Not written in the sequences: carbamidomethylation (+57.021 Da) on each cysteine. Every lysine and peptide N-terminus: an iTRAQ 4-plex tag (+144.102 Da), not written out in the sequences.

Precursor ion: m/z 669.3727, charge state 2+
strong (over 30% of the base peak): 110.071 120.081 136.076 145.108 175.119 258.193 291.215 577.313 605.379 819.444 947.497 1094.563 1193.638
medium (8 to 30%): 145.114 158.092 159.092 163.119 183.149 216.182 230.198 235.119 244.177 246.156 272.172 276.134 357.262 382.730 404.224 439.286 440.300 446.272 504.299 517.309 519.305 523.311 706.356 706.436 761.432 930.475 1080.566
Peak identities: 120.081: imm(F); 145.108: whole tag; 158.092: y1-NH3; 175.119: y1; 216.182: a1; 244.177: b1; 446.272: y4; 519.305: b3; 577.313: y5; 706.356: y6; 761.432: b5; 819.444: y7; 930.475: y8-NH3; 947.497: y8; 1094.563: y9
Proposed peptide: VFQLEMGLTR
Reliability: 0.99
Mods: only the fixed ones; Formula: C57[13C]3H100N15[15N]O16S; Bonds covered: 7 of 9; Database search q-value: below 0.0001; Protein's organism: Mus musculus; Precursor neutral mass: 1336.731 Da

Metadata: Organism: Mus musculus. Proteolytic enzyme: trypsin. Mass spectrometer: Q Exactive.